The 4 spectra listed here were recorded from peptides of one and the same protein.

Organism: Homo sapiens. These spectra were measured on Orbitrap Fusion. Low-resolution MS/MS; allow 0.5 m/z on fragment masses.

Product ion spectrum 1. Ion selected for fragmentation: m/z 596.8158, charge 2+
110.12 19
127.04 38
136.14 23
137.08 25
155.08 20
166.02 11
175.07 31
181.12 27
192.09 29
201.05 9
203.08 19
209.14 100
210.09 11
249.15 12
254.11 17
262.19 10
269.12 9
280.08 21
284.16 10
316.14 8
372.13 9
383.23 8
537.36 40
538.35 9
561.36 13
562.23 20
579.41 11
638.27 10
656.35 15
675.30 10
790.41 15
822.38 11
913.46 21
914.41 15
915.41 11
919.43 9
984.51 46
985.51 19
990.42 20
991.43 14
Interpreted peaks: y1 155.08, y2 254.11, y5 537.36, y9 913.46, y10 984.51, y11++ 561.36, b2 209.14, b3 280.08, b7 656.35, y1-H2O 137.08, b2-NH3 192.09, b3-H2O 262.19, b7-H2O 638.27, b9-H2O 822.38, a2 181.12, imm(H) 110.12, y5 iso1 538.35, y9 iso1 914.41, y10 iso1 985.51
Candidates: {"AHAGSTMPSVVK[+8.0142]": "99%"}

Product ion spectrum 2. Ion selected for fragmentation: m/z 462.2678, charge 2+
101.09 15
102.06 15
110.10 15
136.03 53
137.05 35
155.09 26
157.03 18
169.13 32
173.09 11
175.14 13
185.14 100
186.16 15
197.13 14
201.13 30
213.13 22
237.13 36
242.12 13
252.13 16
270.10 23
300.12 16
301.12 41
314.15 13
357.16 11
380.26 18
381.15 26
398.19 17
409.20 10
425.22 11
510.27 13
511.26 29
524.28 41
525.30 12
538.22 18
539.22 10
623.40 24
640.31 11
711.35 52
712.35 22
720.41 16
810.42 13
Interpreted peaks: y1 155.09, y2 270.10, y3 398.19, y4 511.26, y5 640.31, y6 711.35, y7 810.42, b2 213.13, y2-H2O 252.13, y3-NH3 381.15, a2 185.14, y6 iso1 712.35
Candidates: {"IVAELQDK[+8.0142]": "99%"}

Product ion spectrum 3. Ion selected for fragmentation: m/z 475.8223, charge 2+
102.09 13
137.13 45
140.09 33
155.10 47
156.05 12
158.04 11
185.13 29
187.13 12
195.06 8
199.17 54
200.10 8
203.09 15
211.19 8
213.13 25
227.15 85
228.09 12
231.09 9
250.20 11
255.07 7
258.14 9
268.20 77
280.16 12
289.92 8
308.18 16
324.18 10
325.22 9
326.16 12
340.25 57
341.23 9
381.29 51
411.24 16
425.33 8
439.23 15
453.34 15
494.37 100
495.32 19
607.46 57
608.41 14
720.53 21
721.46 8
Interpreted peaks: y1 155.10, y2 268.20, y3 381.29, y4 494.37, y5 607.46, y6 720.53, y7++ 411.24, b2 231.09, y1-H2O 137.13, y2-H2O 250.20, b2-H2O 213.13, b3-H2O 326.16, b4-H2O 439.23, a1 102.09, a2 203.09, y4 iso1 495.32, y5 iso1 608.41, y6 iso1 721.46
Candidates: {"ETLILLLK[+8.0142]": "99%"}

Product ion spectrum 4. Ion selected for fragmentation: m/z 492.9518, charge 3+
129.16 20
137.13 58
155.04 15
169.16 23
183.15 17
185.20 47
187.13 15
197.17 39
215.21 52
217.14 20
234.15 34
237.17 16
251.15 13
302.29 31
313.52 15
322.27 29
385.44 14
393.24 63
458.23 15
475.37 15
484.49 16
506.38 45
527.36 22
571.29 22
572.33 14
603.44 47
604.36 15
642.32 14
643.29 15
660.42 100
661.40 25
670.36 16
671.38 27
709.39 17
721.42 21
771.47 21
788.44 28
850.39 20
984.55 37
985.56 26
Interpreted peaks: y1 185.20, y2 322.27, y3 393.24, y3++ 197.17, y4 506.38, y5 603.44, y5++ 302.29, y6 660.42, y7 788.44, y9 984.55, y7-NH3 771.47, b4-H2O 475.37, a2 215.21, y5 iso1 604.36, y6 iso1 661.40, y9 iso1 985.56
Candidates: {"ELNK[+8.0142]PVQGPLAHR[+10.0083]": "99%"}

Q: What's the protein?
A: von Willebrand factor A domain-containing protein 5A (VWA5A, O00534).

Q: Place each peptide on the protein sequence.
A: IVAELQDK (73-80), ETLILLLK (311-318), ELNKPVQGPLAHR (594-606), AHAGSTMPSVVK (758-769).

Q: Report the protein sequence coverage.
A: Coverage 5% (41/786 residues).